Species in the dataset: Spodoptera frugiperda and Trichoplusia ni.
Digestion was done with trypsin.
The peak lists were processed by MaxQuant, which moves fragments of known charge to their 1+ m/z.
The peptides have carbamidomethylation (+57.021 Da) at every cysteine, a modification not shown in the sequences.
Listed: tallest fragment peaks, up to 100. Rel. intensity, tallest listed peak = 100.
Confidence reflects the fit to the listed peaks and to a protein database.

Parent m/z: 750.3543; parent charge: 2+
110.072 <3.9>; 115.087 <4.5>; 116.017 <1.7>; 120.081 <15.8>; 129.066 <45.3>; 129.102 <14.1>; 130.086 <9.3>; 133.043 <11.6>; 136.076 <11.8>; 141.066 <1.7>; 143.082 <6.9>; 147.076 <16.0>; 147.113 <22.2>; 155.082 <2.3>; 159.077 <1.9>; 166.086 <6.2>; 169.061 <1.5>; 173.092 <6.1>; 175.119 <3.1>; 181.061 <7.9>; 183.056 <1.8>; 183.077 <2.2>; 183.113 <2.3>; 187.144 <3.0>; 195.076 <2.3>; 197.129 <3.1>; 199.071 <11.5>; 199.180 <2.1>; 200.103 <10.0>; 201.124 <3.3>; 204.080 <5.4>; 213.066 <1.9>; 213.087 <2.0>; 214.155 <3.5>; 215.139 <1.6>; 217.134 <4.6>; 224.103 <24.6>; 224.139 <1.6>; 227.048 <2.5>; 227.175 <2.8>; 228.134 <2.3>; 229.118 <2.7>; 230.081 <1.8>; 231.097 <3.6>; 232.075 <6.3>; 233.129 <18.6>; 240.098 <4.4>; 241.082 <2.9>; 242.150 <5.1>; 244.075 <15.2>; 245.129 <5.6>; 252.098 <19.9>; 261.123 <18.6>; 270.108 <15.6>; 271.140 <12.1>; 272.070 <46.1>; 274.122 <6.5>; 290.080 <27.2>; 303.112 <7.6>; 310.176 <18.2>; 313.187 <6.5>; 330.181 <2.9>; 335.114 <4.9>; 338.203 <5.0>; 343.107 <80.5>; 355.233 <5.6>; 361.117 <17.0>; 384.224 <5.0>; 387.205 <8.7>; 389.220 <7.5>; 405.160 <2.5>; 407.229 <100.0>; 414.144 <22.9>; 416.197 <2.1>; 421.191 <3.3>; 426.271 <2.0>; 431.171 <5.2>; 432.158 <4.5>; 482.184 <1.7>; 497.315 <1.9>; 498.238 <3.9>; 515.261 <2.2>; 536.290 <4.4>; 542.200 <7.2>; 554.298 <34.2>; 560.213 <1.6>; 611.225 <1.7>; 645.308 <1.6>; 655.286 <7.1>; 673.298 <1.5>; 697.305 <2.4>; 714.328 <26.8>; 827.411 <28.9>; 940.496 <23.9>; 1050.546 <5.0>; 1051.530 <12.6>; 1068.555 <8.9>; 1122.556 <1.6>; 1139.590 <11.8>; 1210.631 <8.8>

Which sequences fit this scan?
ECAAQLLCFPYK
Probability: 0.99
Alternative assignments: nothing close

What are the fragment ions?
115.087 (internal-AA-CO) | 120.081 (F immonium) | 129.102 (y1-H2O) | 130.086 (y1-NH3) | 133.043 (C(cam) immonium) | 136.076 (Y immonium) | 143.082 (internal-AA) | 147.113 (y1) | 199.180 (internal-LL-CO) | 200.103 (internal-AQ) | 204.080 (internal-CA-CO) | 214.155 (internal-QL-CO) | 217.134 (internal-FP-CO) | 227.175 (internal-LL) | 232.075 (internal-CA) | 233.129 (internal-PY-CO) | 242.150 (internal-QL) | 245.129 (internal-FP) | 261.123 (internal-PY) | 271.140 (internal-AAQ) | 272.070 (b2-H2O) | 274.122 (internal-LC) | 290.080 (b2) | 303.112 (internal-CAA) | 310.176 (y2) | 313.187 (internal-AQL) | 343.107 (b3-H2O) | 355.233 (internal-QLL) | 361.117 (b3) | 384.224 (internal-AAQL) | 387.205 (internal-LLC) | 389.220 (y3-H2O) | 405.160 (internal-CFP) | 407.229 (y3) | 414.144 (b4-H2O) | 421.191 (internal-LCF) | 426.271 (internal-AQLL) | 431.171 (internal-CAAQ) | 432.158 (b4) | 536.290 (y4-H2O) | 542.200 (b5-H2O) | 554.298 (y4) | 560.213 (b5) | 655.286 (b6-H2O) | 673.298 (b6) | 697.305 (y5-NH3) | 714.328 (y5) | 827.411 (y6) | 940.496 (y7) | 1051.530 (y8-NH3) | 1068.555 (y8) | 1122.556 (y9-NH3) | 1139.590 (y9) | 1210.631 (y10)

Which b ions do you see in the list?
b2, b3, b4, b5 and b6.

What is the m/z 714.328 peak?
That's y5 at m/z 714.328, in other words the last 5 residues (CFPYK), charge 1+.